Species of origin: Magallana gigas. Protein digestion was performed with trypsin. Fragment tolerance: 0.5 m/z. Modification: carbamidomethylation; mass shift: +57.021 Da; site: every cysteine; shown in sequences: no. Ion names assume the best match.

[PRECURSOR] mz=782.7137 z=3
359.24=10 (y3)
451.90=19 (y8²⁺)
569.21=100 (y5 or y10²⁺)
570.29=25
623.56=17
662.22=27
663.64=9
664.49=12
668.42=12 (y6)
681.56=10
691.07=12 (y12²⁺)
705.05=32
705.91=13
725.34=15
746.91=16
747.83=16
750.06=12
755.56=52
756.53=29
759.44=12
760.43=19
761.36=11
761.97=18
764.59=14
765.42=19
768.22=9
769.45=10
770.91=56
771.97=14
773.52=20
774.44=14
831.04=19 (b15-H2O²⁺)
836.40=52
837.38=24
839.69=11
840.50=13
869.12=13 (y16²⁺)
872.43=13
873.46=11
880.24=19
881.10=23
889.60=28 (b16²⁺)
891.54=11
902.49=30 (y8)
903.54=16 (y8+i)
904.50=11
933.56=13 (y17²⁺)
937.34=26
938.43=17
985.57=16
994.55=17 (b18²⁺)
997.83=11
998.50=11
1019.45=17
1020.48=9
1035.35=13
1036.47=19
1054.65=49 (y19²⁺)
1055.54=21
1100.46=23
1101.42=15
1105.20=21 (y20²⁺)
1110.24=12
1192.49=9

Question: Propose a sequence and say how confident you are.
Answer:
1) HTIEEADIGEDSFPHVPIPSR | 0.99

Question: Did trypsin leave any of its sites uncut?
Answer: Missed cleavages: none.

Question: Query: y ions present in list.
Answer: y3, y6, y8, y12, y16, y17, y19 and y20.